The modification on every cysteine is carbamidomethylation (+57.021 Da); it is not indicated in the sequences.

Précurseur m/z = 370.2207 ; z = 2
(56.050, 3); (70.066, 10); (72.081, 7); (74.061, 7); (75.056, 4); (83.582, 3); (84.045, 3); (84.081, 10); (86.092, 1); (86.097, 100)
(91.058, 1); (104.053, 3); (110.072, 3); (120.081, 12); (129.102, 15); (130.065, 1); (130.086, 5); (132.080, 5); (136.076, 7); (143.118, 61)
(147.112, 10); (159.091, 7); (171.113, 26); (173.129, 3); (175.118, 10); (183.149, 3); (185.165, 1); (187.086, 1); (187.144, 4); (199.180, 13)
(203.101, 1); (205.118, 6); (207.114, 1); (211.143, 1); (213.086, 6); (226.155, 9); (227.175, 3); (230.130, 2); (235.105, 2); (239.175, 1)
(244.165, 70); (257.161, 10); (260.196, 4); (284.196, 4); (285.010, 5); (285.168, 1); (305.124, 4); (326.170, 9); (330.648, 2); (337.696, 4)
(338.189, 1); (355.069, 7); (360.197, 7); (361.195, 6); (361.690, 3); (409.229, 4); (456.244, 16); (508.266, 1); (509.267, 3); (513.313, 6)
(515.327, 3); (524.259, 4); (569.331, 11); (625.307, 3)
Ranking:
- GILPDPK (80%)
- something unlisted (20%)
Precursor neutral mass: 738.427 Da
Matched peaks: 86.10 immonium L/I, 244.17 y2+, 143.12 a2+, 171.11 b2+, 456.24 y4+, 129.10 y1-H2O+, 199.18 internal IL-CO, 569.33 y5+, 70.07 immonium P, 147.11 y1+, 84.08 immonium K-NH3, 326.17 internal LPD, 226.16 y2-H2O+, 213.09 internal PD, 130.09 y1-NH3+, 284.20 b3+, 227.18 internal IL, 183.15 internal LP-CO, 285.17 y5++, 211.14 internal LP

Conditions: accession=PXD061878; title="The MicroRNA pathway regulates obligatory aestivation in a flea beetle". The origin of the sample is Psylliodes chrysocephalus. The sample: material: whole body, adult females (pool of 4). Proteins were cut into peptides with trypsin. Which instrument and fragmentation? Q Exactive and HCD.